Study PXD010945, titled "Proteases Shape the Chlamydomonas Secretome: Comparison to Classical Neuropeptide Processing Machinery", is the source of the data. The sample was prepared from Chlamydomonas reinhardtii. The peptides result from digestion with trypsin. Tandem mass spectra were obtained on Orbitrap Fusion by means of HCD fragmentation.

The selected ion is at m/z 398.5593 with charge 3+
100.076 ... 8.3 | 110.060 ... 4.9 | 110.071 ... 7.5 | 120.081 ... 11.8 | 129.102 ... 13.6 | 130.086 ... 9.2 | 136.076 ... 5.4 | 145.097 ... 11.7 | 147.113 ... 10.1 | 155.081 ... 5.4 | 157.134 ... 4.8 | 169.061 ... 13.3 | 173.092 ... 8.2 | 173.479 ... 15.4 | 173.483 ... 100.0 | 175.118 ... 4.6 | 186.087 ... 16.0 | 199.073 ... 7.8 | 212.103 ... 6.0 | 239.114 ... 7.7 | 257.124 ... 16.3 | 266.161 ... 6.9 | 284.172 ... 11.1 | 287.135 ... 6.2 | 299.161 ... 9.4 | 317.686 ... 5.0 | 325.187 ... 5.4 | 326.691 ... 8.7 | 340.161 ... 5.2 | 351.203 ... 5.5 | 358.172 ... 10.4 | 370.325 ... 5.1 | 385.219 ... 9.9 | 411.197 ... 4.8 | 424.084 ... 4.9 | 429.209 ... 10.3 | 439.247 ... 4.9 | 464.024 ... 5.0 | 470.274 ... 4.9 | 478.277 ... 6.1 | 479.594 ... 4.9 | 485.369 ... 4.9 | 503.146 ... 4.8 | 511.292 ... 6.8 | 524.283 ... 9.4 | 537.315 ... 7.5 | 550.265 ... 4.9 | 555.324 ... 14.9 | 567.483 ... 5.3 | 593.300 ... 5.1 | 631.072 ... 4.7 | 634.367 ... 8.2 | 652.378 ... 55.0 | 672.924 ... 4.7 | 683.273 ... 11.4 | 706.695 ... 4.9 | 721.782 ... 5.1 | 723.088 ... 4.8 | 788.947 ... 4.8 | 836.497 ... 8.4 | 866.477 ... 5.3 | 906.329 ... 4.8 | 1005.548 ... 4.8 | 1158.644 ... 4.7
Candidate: ATGQALPGLTHK, firm
Elemental formula: C52H88N16O16
Monoisotopic mass: 1192.6564 Da
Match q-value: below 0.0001
Source protein: peptidylprolyl isomerase (CHLRE_01g001750v5, A8JD56)
Residues: 273-284
Residues whose order the peaks leave open: A1-T2, G3-Q4, G8-L9
Peak annotations:
110.071  Imm-H
129.102  y1-H2O
130.086  y1-NH3
145.097  a2
147.113  y1
155.081  b2-H2O
173.092  b2
212.103  b3-H2O
257.124  internal-GQA
266.161  y2-H2O
284.172  y2
287.135  internal-TGQ
317.686  y6-H2O^2+
326.691  y6^2+
340.161  b4-H2O
358.172  b4
385.219  y3
411.197  b5-H2O
429.209  b5
511.292  y10^2+
524.283  b11^2+
537.315  y5-H2O
555.324  y5
634.367  y6-H2O
652.378  y6
836.497  y8